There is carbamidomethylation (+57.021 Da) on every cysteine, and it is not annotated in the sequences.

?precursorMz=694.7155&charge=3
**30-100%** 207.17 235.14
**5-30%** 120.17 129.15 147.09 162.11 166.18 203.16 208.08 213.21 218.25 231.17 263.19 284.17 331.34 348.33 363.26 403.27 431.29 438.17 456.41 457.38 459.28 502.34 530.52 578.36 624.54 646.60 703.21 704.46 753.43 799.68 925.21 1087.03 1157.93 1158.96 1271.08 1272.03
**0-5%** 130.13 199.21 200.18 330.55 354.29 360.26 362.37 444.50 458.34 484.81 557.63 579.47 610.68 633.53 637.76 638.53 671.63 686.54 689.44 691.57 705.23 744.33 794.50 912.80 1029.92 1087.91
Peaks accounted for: 147.09 y1; 218.25 y2; 331.34 y3; 166.18 y3 2+; 444.50 y4; 557.63 y5; 671.63 y6; 799.68 y7; 1157.93 y11; 502.34 y14 3+; 235.14 b2; 578.36 b5; 129.15 y1-H2O; 794.50 b7-H2O; 207.17 a2; 120.17 F immonium; 1158.96 y11 iso1
Putative peptide: SFTELPHLAGTEQNLLLAK
ID confidence: 99%
Other possibilities: n/a
PTMs: none
Theoretical neutral mass: 2081.1157 Da
Matched intensity: 44%
Backbone bonds with an ion: 10 of 18
Neutral mass: 2081.125 Da
Order not fixed by the main ion series: S1-F2, T3-L5, P6-L8, A9-E12

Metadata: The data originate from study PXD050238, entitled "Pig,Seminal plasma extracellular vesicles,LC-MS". This sample is of Sus scrofa domesticus origin. Sample conditions: strain: Yorkshire; material: seminal plasma extracellular vesicles; extract: ultracentrifugation-isolated vesicles, urea lysis, FASP trypsin digest. Digest: trypsin. MS instrument: Orbitrap Fusion | fragmentation: HCD. The fragment scans are low resolution (about ±0.5 m/z).